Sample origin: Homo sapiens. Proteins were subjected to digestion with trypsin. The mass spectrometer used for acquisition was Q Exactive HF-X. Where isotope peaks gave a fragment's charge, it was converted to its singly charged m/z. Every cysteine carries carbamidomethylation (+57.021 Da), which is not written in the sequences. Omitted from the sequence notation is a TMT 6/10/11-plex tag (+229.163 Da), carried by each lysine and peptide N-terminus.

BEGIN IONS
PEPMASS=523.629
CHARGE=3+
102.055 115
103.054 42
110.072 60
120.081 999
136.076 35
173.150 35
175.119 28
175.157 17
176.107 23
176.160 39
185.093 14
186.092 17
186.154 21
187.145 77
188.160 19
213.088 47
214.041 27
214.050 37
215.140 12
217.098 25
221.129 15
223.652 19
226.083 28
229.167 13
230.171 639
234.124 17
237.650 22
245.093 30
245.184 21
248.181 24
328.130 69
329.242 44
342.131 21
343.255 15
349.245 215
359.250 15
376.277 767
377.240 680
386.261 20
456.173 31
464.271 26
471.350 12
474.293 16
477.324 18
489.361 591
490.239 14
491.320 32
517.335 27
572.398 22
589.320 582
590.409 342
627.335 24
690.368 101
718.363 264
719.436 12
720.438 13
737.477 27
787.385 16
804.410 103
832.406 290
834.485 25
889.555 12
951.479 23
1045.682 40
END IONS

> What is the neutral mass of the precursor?
First m/z − 1.00728, then × 3: 1567.865 Da.

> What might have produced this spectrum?
FPDENFTLK
Chance of being right: 0.99

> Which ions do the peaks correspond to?
376.277 y1, 489.361 y2, 245.184 y2++, 590.409 y3, 737.477 y4, 377.240 b1, 474.293 b2, 589.320 b3, 718.363 b4, 832.406 b5, 359.250 y1-NH3, 471.350 y2-H2O, 572.398 y3-H2O, 349.245 a1, 690.368 a4, 804.410 a5, 185.093 int PD-CO, 187.145 int TL-CO, 213.088 int PD, 215.140 int TL, 342.131 int PDE, 456.173 int PDEN, 102.055 imm E, 120.081 imm F, 230.171 intact tag

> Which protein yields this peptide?
Peptidyl-prolyl cis-trans isomerase F, mitochondrial (PPIF, P30405), residues 125 to 133.

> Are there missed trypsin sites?
The peptide contains none.